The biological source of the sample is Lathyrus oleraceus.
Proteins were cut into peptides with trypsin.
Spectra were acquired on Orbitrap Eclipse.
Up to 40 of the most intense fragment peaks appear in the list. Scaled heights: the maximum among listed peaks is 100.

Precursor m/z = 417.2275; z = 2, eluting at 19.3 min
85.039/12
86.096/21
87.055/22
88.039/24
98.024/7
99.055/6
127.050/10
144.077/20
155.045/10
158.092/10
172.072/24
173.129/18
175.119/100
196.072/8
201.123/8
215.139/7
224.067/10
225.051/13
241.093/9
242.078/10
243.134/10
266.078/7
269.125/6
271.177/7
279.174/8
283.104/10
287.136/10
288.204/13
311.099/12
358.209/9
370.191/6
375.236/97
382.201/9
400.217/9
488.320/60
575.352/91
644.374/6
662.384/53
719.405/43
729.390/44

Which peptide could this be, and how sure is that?
#1 NGSSLSLR (confident, 99%)

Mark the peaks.
175.119 (y1), 288.204 (y2), 375.236 (y3), 488.320 (y4), 575.352 (y5), 662.384 (y6), 719.405 (y7), 172.072 (b2), 158.092 (y1-NH3), 271.177 (y2-NH3), 358.209 (y3-NH3), 279.174 (y5-H2O(2+)), 644.374 (y6-H2O), 155.045 (b2-NH3), 241.093 (b3-H2O), 242.078 (b3-NH3), 87.055 (a1), 144.077 (a2), 173.129 (internal SL-CO), 201.123 (internal SL), 86.096 (immonium L/I)